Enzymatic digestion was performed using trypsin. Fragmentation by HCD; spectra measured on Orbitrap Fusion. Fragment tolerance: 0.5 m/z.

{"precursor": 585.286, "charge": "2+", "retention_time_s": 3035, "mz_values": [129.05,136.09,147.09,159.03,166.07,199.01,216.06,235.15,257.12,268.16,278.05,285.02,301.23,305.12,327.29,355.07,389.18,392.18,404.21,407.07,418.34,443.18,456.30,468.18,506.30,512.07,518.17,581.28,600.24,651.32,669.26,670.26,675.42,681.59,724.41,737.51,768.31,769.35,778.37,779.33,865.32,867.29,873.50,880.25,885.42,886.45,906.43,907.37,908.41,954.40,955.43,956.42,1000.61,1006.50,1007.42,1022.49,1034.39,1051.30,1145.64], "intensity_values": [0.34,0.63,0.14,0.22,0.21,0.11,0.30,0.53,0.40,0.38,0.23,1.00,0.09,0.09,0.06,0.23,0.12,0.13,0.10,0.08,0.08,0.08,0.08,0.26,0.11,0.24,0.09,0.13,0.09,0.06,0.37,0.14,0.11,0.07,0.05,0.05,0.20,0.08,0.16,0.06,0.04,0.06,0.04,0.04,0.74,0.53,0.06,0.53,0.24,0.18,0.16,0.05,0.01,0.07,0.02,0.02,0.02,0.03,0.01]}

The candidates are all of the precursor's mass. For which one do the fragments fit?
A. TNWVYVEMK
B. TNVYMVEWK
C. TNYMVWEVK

Candidate A, TNWVYVEMK. b and y ions with a match: 8 for A, 3 for B and 3 for C.

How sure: 0.99
Annotated peaks: [(129.05, "y1-H2O"), (136.09, "imm(Y)"), (147.09, "y1"), (159.03, "imm(W)"), (199.01, "b2-NH3"), (216.06, "b2"), (278.05, "y2"), (389.18, "y3-H2O"), (407.07, "y3"), (506.30, "y4"), (651.32, "y5-H2O"), (669.26, "y5"), (670.26, "y5 isotope"), (768.31, "y6"), (769.35, "y6 isotope"), (954.40, "y7"), (1006.50, "b8-NH3"), (1007.42, "b8-NH3 isotope"), (1051.30, "y8-NH3")]